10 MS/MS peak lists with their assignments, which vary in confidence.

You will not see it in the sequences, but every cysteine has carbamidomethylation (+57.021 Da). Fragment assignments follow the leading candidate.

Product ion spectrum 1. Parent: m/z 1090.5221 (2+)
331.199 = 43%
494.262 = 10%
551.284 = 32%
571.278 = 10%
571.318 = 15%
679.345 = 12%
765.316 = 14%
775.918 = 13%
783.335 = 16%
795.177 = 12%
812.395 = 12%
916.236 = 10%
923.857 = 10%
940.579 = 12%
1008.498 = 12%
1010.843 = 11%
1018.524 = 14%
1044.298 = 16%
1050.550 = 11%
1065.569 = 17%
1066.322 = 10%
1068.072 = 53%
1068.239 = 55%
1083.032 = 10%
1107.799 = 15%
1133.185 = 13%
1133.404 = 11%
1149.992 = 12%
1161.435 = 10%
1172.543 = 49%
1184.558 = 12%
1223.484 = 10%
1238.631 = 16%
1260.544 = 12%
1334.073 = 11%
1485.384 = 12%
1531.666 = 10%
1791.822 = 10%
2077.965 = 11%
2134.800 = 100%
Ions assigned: 331.199: y3 | 494.262: y4 | 551.284: y5 | 679.345: y6 | 1172.543: y10 | 1008.498: b8 | 765.316: b6-NH3
Call: QVFEYDLISQFMQGYPSK, probability 0.90

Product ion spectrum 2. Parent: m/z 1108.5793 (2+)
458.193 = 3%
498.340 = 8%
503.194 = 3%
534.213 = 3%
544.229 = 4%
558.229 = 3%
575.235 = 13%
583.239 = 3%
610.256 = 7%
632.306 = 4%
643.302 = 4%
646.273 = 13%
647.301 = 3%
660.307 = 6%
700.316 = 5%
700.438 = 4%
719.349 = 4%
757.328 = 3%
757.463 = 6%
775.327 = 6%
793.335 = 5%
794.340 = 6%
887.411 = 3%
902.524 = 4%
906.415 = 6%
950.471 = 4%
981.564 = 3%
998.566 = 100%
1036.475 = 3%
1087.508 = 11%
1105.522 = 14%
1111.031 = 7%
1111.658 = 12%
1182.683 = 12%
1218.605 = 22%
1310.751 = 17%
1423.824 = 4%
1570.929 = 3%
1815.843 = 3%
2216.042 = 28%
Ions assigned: 498.340: y4 | 700.438: y6 | 757.463: y7 | 998.566: y10 | 1111.658: y11 | 1182.683: y12 | 1310.751: y13 | 1423.824: y14 | 575.235: b6 | 646.273: b7 | 793.335: b8 | 906.415: b9 | 1105.522: b11 | 1218.605: b12 | 1815.843: b19 | 775.327: b8-H2O | 1087.508: b11-H2O
Call: STAEGEAFIQALPGSGTTPLLR, probability 0.99

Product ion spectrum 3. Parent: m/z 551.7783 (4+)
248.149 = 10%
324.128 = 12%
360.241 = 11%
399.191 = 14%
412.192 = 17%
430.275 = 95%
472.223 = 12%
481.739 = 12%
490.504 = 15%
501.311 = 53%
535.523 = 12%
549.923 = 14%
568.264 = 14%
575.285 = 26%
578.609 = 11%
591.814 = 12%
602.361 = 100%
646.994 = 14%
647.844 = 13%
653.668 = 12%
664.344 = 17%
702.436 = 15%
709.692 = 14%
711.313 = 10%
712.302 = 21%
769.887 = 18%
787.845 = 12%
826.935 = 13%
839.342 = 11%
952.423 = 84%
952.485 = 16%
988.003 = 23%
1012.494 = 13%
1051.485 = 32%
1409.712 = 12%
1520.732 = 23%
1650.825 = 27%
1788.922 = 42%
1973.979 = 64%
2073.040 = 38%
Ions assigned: 1012.494: y8 | 575.285: y9^2+ | 1409.712: y11 | 1650.825: y13 | 1973.979: y16 | 2073.040: y17 | 1520.732: y12-NH3 | 324.128: int(ADH)
Call: MVADHLQFLHAECHNIIR, probability 0.90

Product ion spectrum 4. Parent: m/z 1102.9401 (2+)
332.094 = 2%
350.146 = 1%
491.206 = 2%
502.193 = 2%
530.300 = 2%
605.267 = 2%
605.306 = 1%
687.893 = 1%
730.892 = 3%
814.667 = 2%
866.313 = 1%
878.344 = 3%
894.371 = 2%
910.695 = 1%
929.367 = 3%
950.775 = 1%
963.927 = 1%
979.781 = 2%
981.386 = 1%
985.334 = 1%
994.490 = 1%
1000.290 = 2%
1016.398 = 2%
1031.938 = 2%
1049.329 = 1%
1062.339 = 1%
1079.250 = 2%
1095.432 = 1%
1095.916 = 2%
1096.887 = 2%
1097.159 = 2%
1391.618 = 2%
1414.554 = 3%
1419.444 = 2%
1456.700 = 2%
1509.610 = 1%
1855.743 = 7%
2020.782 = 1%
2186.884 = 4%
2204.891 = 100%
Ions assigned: 605.306: y6 | 894.371: y8 | 491.206: y9^2+ | 1414.554: y13 | 1855.743: y17 | 350.146: b2 | 605.267: b5
Call: WYTGPWGECSSECGSGTQR, probability 0.90

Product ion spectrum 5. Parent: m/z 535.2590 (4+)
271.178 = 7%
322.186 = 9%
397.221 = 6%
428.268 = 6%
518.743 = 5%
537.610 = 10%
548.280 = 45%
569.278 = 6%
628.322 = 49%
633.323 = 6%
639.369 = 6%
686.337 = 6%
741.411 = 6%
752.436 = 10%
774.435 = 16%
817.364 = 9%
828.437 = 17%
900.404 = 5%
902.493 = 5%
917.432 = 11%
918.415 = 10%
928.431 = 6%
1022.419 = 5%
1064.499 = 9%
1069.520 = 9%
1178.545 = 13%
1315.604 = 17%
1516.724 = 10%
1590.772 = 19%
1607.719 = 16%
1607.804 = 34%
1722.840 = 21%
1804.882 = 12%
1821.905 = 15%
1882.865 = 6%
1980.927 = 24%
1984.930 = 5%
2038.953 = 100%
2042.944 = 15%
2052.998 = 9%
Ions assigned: 428.268: y3 | 271.178: y4^2+ | 1607.804: y13 | 1722.840: y14 | 1821.905: y15 | 2038.953: y17 | 639.369: y5-NH3 | 752.436: y6-NH3 | 1590.772: y13-NH3 | 1804.882: y15-NH3 | 1069.520: parent^2+
Call: VGCVDTRSGNCYLDIRPR, probability 0.90

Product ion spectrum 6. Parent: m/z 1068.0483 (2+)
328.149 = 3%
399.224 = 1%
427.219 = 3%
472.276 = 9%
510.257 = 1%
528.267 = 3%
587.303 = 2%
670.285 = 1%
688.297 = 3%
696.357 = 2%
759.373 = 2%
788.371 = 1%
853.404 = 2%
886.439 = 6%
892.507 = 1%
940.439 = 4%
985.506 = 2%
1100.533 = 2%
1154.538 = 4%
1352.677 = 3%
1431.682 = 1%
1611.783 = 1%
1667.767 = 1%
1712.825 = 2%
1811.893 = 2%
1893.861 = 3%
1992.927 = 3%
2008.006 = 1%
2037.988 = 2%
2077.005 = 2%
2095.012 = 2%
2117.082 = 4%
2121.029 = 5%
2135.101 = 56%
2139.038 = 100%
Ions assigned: 892.507: y7 | 788.371: y13-NH3^2+ | 2135.101: parent
Call: MKGLIDEVNQDFTNRINK, probability 0.60 or something else, probability 0.40

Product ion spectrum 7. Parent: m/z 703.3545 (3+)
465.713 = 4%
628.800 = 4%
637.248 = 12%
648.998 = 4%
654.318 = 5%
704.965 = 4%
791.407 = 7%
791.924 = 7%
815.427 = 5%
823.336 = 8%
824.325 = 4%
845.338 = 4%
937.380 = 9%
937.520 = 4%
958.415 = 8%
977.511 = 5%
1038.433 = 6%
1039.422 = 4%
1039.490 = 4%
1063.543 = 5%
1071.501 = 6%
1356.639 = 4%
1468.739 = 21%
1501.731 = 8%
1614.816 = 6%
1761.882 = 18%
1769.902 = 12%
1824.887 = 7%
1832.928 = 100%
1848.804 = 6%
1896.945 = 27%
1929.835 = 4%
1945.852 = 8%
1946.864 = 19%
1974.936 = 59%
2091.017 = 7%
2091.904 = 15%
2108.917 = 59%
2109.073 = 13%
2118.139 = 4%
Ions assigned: 815.427: y7 | 1063.543: y9 | 1501.731: y13 | 1614.816: y14 | 1761.882: y15 | 1832.928: y16
Call: FQAFLDVSHFTPDEVTVR, probability 0.90

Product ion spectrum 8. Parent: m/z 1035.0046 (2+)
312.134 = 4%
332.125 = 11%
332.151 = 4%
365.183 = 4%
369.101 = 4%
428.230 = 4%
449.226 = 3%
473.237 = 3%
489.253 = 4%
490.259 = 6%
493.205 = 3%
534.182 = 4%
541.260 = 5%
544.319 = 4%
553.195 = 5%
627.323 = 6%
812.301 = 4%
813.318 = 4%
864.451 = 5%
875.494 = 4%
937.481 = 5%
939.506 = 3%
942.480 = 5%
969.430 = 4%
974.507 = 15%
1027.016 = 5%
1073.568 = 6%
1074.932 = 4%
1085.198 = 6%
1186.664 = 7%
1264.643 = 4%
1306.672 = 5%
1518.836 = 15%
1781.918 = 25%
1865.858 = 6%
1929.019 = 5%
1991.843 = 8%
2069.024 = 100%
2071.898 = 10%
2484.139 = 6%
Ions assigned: 490.259: y4 | 627.323: y5 | 974.507: y8 | 1073.568: y9 | 1186.664: y10 | 812.301: b7 | 473.237: y4-NH3 | 332.125: b3-H2O | 534.182: b5-H2O
Call: DSFSDPYAIVSFLHQSQK, probability 0.90

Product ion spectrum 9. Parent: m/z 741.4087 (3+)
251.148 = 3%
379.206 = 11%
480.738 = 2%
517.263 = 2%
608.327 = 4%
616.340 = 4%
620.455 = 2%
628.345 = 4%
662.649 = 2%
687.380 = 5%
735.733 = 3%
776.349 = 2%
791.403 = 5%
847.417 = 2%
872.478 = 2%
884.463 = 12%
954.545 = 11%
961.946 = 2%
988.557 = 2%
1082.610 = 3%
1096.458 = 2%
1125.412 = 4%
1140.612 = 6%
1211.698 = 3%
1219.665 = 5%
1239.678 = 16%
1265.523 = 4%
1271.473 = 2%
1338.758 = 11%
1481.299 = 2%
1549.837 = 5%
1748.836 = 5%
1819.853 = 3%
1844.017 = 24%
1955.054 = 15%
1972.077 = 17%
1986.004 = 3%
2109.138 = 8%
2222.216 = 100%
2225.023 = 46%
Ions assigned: 884.463: y7 | 1082.610: y9 | 1219.665: y10 | 1844.017: y16 | 1972.077: y17 | 2109.138: y18 | 251.148: b2 | 379.206: b3 | 1140.612: b10 | 1239.678: b11 | 1338.758: b12 | 1955.054: y17-NH3 | 1211.698: a11 | 735.733: parent-NH3^3+ | 2222.216: parent
Call: LHQPVVLTDHVVPLCLPER, probability 0.90

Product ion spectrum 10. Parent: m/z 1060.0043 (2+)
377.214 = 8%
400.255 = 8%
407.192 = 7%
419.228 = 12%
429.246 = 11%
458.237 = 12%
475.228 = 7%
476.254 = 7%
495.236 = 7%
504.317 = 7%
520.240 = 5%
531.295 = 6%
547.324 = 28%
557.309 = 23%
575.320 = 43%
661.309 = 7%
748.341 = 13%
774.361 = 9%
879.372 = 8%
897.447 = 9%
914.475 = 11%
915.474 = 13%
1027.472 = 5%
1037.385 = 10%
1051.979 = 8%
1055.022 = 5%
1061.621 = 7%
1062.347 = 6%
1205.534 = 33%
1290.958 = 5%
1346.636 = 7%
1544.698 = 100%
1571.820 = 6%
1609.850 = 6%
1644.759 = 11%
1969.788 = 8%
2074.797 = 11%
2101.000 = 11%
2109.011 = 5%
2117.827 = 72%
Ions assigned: 475.228: y4 | 661.309: y5 | 748.341: y6 | 879.372: y7 | 1205.534: y11 | 1544.698: y14 | 419.228: b4 | 476.254: b5 | 575.320: b6 | 914.475: b9 | 1644.759: b16 | 458.237: b5-H2O | 557.309: b6-H2O | 897.447: b9-NH3 | 547.324: a6
Call: GLFTGVPNQPSAAMSWQDGR, probability 0.90

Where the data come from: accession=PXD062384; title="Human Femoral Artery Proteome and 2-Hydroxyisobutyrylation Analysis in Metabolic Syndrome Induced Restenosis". The biological material was derived from Homo sapiens. The proteins had been digested by trypsin. Instrument = timsTOF Pro. Note that fragments of known charge are reported as if singly charged.